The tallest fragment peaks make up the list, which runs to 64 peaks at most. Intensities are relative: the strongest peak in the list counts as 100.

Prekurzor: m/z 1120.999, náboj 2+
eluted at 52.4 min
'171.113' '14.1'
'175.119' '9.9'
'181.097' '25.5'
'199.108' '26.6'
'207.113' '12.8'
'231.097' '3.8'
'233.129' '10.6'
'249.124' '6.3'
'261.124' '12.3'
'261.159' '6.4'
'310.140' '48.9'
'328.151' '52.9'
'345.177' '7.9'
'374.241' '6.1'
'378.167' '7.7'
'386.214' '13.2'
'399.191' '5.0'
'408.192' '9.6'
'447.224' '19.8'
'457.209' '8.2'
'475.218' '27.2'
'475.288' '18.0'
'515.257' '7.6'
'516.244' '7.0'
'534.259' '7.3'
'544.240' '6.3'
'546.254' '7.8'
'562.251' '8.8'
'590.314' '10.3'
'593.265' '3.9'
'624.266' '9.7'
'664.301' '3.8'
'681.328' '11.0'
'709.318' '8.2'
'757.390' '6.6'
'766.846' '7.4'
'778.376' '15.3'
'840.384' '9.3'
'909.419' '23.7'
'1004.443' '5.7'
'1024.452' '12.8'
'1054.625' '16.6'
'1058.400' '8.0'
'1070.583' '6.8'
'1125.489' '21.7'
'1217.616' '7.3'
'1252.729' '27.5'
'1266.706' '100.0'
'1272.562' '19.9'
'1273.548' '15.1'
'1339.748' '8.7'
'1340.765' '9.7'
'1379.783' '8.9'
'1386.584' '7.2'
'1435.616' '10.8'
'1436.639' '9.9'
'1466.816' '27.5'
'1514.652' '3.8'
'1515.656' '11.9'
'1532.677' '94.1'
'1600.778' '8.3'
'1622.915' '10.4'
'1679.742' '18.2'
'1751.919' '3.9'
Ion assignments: 374.241 = y3+ +NIK, 475.288 = y4+ +T, 590.314 = y5+ +D, 778.376 = y7+ +GM, 909.419 = y8+ +M, 1024.452 = y9+ +D, 1125.489 = y10+ +T, 1272.562 = y11+ +F, 1435.616 = y12+ +Y, 1532.677 = y13+ +P, 766.846 = y13++, 1679.742 = y14+ +F, 840.384 = y14++, 562.251 = b5+, 709.318 = b6+ +F, 1514.652 = y13-H2O+, 1515.656 = y13-NH3+, 544.240 = b5-H2O+, 207.113 = a2+, 534.259 = a5+, 681.328 = a6+, 310.140 = internal PTE-H2O, 328.151 = internal PTE, 378.167 = internal TEF, 408.192 = internal FPY, 475.218 = internal PTEF, 624.266 = internal PYFTD
Peptide: AYPTEFPYFTDMGMDTNIK (near certain, 99%)
Mods: none
Theoretical neutral mass: 2239.9806 Da
Intensity explained: 50%
Bond coverage: 11 of 18
Looks chimeric with: IFTEEGVSIPVTVIEIEPNR, charge 2, m/z 1121.60; its peaks: 175.119 = y1+, 261.159 = b2+, 386.214 = y3+, 515.257 = y4+, 1070.583 = y9+, 1266.706 = y11+, 1379.783 = y12+, 1466.816 = y13+, 1622.915 = y15+

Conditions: The sample was digested using trypsin. The measurements were made on Q Exactive.